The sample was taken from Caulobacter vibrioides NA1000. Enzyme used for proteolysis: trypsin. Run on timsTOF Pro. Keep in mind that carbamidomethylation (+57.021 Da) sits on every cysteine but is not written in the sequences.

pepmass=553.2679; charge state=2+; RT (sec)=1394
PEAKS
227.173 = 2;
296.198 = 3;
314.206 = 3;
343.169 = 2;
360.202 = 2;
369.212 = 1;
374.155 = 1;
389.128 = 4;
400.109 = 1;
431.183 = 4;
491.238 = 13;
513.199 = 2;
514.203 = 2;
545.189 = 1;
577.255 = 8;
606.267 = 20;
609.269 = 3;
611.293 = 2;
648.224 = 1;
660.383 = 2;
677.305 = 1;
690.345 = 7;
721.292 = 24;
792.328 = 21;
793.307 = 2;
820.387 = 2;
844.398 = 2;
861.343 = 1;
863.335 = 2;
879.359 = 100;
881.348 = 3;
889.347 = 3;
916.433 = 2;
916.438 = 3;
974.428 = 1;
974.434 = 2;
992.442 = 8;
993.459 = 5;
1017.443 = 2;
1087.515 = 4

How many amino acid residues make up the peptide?
Residue count: 10.

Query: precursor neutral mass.
It comes to 1104.521 Da, via (m/z − 1.00728) × 2.

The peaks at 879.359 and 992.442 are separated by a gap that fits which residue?
The gap amounts to 113.083; the matching residue is leucine or isoleucine (L/I) at residue mass 113.084.

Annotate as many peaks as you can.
{"y3+ +QGR": 360.202, "y4+ +M": 491.238, "y5+ +D": 606.267, "y6+ +D": 721.292, "y7+ +A": 792.328, "y8+ +S": 879.359, "y9+ +L": 992.442, "b2+ +IL": 227.173, "b3+ +S": 314.206, "y3-NH3+": 343.169, "y8-H2O+": 861.343, "y8-H2O++": 431.183, "y9-H2O+": 974.434, "b3-H2O+": 296.198, "internal-SADD": 389.128}

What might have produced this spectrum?
ILSADDMQGR - 99%

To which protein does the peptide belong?
Aminopeptidase (CCNA_02588, A0A0H3CB14), residues 36 to 45.

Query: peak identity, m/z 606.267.
For m/z 606.267, the assignment is y5+: the last 5 residues (DMQGR), charge 1+.

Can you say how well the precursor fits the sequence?
Taking 553.2690 as the calculated m/z, the error equals -1.9 ppm.

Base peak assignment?
Assignment for m/z 879.359: y8+, i.e. the last 8 residues (SADDMQGR), charge 1+.